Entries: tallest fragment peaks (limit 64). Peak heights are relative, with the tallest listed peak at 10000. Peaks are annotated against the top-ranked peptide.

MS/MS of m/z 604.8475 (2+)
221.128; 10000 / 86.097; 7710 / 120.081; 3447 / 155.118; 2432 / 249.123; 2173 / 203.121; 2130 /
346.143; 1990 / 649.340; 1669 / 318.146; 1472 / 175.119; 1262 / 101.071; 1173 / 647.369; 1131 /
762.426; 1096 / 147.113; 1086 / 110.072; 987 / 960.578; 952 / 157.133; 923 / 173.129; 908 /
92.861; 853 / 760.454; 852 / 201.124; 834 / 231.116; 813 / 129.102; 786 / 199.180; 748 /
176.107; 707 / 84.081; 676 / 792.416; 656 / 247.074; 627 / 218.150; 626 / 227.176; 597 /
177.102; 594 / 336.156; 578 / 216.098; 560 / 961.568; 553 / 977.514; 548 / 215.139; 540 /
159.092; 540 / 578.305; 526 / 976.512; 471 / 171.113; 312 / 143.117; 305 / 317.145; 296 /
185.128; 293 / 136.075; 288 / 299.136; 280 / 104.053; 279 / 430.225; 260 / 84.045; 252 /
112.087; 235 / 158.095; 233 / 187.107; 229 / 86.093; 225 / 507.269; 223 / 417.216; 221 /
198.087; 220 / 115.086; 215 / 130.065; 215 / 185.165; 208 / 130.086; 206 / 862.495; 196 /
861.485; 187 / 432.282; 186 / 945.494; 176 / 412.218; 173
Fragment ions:
y1 +K	147.113
y2 +A	218.150
y4 +TL	432.282
y6 +TN	647.369
y7 +I	760.454
y9 +SL	960.578
b2 +TF	249.123
b3 +S	336.156
y1-H2O	129.102
y1-NH3	130.086
y2-NH3	201.124
b2-H2O	231.116
b3-H2O	318.146
a2	221.128
internal LA-CO	157.133
internal LA	185.128
internal TN-H2O	198.087
internal LI-CO	199.180
internal IT	215.139
internal TN	216.098
internal LI	227.176
internal TNT-H2O	299.136
internal TNT	317.145
Imm-K-NH3	84.081
Imm-L/I	86.097
Imm-F	120.081
Rank 1: TFSLITNTLAK
ID confidence: 99%
Molecular formula: C55H93N13O17; Precursor error: -0.7 ppm; Matched intensity: 61%; Bonds covered: 7 of 10; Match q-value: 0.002

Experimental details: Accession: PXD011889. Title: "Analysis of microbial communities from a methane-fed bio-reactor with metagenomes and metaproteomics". The sample: organism: bioreactor microbial community (Methylocystis, Pseudoxanthomonas, Meiothermus); treatment: methane with selenate as electron acceptor. Digestion enzyme: trypsin. Mass spectrometer: Q Exactive Plus. Fragmentation method: HCD.